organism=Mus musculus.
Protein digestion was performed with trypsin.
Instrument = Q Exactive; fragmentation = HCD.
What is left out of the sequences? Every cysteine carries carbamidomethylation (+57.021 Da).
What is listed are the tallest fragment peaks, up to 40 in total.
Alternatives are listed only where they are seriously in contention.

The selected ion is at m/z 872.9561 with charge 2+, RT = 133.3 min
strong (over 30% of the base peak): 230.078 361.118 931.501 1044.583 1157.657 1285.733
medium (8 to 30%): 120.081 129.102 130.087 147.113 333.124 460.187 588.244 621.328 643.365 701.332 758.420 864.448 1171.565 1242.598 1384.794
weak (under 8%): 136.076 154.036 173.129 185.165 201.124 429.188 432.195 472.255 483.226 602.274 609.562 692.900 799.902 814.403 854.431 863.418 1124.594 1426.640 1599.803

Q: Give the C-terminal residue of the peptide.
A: Residue: lysine (K).

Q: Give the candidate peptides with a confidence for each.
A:
  NDMVQLLGPRPFTEK - secure, 99%

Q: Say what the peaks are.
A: imm F (120.08) | y1-H2O+ (129.10) | y1-NH3+ (130.09) | y1+ (147.11) | b2+ (230.08) | a3+ (333.12) | b3+ (361.12) | a4+ (432.20) | b4+ (460.19) | b5+ (588.24) | y5+ (621.33) | y11++ (643.37) | y12++ (692.90) | b6+ (701.33) | y13++ (758.42) | b14++ (799.90) | parent-NH3++ (864.45) | y8+ (931.50) | y9+ (1044.58) | b10+ (1124.59) | y10+ (1157.66) | y11+ (1285.73) | y12+ (1384.79)

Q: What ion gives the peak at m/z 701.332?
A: Peak m/z 701.332 -> b6+: the first 6 residues (NDMVQL), charge 1+.